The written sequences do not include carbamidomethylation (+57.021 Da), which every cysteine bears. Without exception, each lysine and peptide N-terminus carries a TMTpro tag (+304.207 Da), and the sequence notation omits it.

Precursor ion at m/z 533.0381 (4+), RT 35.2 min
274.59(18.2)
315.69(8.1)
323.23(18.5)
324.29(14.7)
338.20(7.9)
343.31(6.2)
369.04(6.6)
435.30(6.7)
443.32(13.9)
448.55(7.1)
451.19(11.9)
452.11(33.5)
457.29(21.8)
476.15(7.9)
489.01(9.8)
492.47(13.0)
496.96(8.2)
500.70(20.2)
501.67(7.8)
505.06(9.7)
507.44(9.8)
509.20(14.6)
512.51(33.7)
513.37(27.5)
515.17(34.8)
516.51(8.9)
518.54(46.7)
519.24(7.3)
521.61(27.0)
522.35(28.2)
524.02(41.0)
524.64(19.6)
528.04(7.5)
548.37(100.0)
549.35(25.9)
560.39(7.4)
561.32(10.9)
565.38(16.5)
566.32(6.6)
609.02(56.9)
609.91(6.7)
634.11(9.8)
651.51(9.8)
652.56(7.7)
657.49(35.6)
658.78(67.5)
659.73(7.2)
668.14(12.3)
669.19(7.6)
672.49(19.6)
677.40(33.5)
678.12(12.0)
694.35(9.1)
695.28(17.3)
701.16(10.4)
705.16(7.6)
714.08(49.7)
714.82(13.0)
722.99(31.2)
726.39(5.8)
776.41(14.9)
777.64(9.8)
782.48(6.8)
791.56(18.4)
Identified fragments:
548.37,y2
609.02,y8(2+)
714.08,b10-H2O(2+)
524.02,y11(3+)
452.11,y9(3+)
677.40,y9(2+)
722.99,b10(2+)
549.35,y2 isotope
457.29,b5(2+)
500.70,b6(2+)
672.49,b9(2+)
791.56,b11(2+)
565.38,y7(2+)
776.41,b4
451.19,y1
561.32,b2
343.31,y3(2+)
Matches: {"QQSQHSSQQTHPK": "99%"}
Error: -1.8 ppm | Share of listed intensity explained: 42% | Backbone bonds with an ion: 8 of 12 | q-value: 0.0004 | Protein: Enhancer of polycomb homolog 2 (EPC2, Q52LR7) | Location: 605-617 | Measured neutral mass: 2128.123 Da

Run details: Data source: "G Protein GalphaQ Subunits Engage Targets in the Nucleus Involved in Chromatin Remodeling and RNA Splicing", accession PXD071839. The specimen is from Homo sapiens. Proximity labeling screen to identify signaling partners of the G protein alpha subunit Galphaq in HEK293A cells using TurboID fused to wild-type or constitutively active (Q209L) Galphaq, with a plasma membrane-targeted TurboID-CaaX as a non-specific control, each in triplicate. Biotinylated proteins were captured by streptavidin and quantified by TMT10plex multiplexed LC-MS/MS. The sample: strain: HEK293A; material: cells; extract: streptavidin pulldown of biotinylated proteins; multiplexed conditions: Galphaq(Q209L)-TurboID, Galphaq(wild type)-TurboID, TurboID-CaaX control. Digest: trypsin. Tandem mass spectra were obtained on Orbitrap Fusion by means of CID fragmentation. MS2 resolution: low (0.5 m/z tolerance).